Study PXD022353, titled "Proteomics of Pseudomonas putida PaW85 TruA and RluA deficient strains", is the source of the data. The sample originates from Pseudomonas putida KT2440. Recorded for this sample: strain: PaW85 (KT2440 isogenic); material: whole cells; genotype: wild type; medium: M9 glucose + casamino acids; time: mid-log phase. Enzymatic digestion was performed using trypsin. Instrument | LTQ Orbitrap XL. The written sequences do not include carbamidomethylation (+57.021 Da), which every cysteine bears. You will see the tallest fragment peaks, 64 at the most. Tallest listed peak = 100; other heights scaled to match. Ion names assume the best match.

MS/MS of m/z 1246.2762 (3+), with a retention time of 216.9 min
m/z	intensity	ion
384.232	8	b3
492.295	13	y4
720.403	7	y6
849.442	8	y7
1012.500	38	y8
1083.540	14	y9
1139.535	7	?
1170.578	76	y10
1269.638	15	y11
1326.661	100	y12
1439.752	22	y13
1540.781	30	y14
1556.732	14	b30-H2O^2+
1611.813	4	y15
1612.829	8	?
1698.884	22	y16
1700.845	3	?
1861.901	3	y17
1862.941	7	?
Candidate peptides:
1. QRVPANMSTTGESSITSQYSATLGVSAYELDLFGR (90%)
PTMs: none
Chemical formula: C160H254N44O57S
Share of listed intensity explained: 94%
Bonds covered: 14 of 34
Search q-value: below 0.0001
Protein: AdeC/AdeK/OprM family multidrug efflux complex outer membrane factor (adeC, A0A6I6XD73)
Position in protein: 113-147
Species: Pseudomonas putida
Stretches of unproven order: Q1-V3, P4-Q18, L30-D31, L32-R35